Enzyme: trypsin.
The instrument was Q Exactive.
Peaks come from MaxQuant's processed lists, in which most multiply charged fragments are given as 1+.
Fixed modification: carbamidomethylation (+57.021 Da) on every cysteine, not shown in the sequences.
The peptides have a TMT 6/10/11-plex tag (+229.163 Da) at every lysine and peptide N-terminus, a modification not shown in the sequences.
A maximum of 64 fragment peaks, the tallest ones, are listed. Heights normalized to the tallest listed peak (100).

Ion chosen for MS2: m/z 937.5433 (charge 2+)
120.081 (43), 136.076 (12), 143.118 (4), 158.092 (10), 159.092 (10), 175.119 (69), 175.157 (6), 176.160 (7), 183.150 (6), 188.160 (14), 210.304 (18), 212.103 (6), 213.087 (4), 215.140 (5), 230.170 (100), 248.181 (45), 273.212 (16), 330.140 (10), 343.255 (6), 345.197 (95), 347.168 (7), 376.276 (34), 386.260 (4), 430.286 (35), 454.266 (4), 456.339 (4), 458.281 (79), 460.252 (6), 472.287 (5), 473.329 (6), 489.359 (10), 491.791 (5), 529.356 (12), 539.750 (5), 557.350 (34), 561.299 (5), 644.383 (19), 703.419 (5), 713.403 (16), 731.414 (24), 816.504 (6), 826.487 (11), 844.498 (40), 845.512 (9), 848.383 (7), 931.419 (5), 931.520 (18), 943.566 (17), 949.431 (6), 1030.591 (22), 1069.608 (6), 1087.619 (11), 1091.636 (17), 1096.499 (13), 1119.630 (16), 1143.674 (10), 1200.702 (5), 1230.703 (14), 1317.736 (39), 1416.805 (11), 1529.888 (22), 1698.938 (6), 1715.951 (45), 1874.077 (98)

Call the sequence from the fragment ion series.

The precursor has m/z 937.5433 and charge 2+, which gives a neutral mass of 1873.072 Da.

Here is the y series, read from the C-terminus and starting from water plus a proton (19.018):
y1 175.119: +156.101 = R
y3 347.168: +172.049 = a mass that would fit D + G
y4 460.252: +113.084 = L/I
y5 561.299: +101.047 = T
y ion 931.520: +370.221 = residues left unassigned
y ion 1143.674: +212.154 = a mass that would fit L/I + V
y ion 1230.703: +87.029 = S
y ion 1317.736: +87.033 = S
y ion 1416.805: +99.069 = V
y ion 1529.888: +113.083 = L/I
Remainder from the last y ion to MH+: 344.19 = D with the terminal +229.16

b-ion series, N-terminus onward, starting at 1.007 (a proton):
b1 345.197: +344.190 = D with the terminal +229.16
b2 458.281: +113.084 = L/I
b3 557.350: +99.069 = V
b4 644.383: +87.033 = S
b5 731.414: +87.031 = S
b6 844.498: +113.084 = L/I
b7 943.566: +99.068 = V
b8 1030.591: +87.025 = S
b9 1087.619: +57.028 = G
b10 1200.702: +113.083 = L/I

The complement of y 561.299 lies 113.09 from b 1200.702: L/I

So far the sequence reads DLVSSLVSGLLTL[172.049 Da]R, with masses in place of the unread parts. Mass does not tell L from I, so L stands for either.

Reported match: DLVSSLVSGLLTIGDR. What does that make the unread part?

Gap 172.049 -> GD (172.048)
The whole peptide comes to 1873.072 Da, against 1873.072 measured.

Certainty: 99%
Peak assignments: y1-NH3 at 158.092, y1 at 175.119, internal-LT at 215.140, cleaved tag at 230.170, y3-NH3 at 330.140, b1 at 345.197, y3 at 347.168, a2 at 430.286, b2 at 458.281, y4 at 460.252, a3 at 529.356, b3 at 557.350, y5 at 561.299, b4 at 644.383, a5 at 703.419, b5-H2O at 713.403, b5 at 731.414, a6 at 816.504, b6-H2O at 826.487, b6 at 844.498, y9 at 931.520, b7 at 943.566, b8 at 1030.591, b9-H2O at 1069.608, b9 at 1087.619, y11 at 1143.674, b10 at 1200.702, y12 at 1230.703, y13 at 1317.736, y14 at 1416.805, y15 at 1529.888, prec at 1874.077